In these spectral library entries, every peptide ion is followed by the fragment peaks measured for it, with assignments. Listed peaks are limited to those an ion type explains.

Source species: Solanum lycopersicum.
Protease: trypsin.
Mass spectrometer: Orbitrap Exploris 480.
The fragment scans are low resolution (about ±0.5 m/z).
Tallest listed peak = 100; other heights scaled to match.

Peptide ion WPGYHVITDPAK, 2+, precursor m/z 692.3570
129.16 | 17.3 y1-H2O
130.04 | 20.2 y1-NH3
147.13 | 33.5 y1
218.20 | 18.4 y2
315.25 | 100.0 y3
341.17 | 9.1 b3
476.33 | 7.1 a4
531.22 | 9.4 y5
599.43 | 32.0 y11(2+)
624.26 | 10.1 b5-NH3
644.37 | 15.4 y6
683.67 | 9.7 prec-H2O(2+)
740.41 | 10.1 b6
743.43 | 15.3 y7
880.42 | 15.7 y8
1051.47 | 11.9 b9-H2O
1069.43 | 32.2 b9
1070.47 | 11.1 b9 13C
1100.53 | 13.7 y10
1197.58 | 8.4 y11
Probability: 99%

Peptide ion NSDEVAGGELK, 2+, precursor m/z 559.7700
129.13 | 31.7 y1-H2O
147.08 | 17.4 y1
174.04 | 49.0 a2
185.13 | 28.7 b2-NH3
202.07 | 48.5 b2
260.23 | 42.2 y2
299.06 | 19.0 b3-H2O
300.03 | 27.6 b3-NH3
371.23 | 18.1 y3-H2O
428.20 | 19.6 b4-H2O or y4-H2O
446.18 | 41.8 b4 or y4
503.27 | 52.6 y5
574.33 | 100.0 y6
575.39 | 20.8 y6 13C
673.36 | 58.8 y7
802.49 | 34.3 y8
803.46 | 18.1 y8 13C
917.45 | 58.1 y9
918.41 | 19.6 y9 13C
Probability: 99%

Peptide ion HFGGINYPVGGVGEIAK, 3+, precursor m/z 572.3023
129.11 | 11.3 y1-H2O
136.14 | 89.5 imm. Y
147.10 | 13.6 y1
218.18 | 14.7 y2
257.14 | 10.6 a2
285.15 | 24.1 b2
331.29 | 11.1 y3
382.24 | 7.9 b4-NH3
399.23 | 21.8 b4
463.92 | 16.5 y10(2+)
484.28 | 11.2 a5 or b9-H2O(2+)
512.29 | 26.8 b5
517.31 | 19.3 y5
598.36 | 10.0 y6-H2O or a6
609.28 | 6.9 b6-NH3
626.31 | 100.0 b6
627.31 | 24.6 b6 13C
673.36 | 9.2 y7
730.39 | 83.0 y8
731.36 | 29.1 y8 13C
761.37 | 21.7 a7
772.34 | 13.6 b7-NH3
789.39 | 58.5 b7 or y16(2+)
829.44 | 34.2 y9
830.47 | 13.7 y9 13C
926.52 | 41.2 y10
927.48 | 15.3 y10 13C
Probability: 99%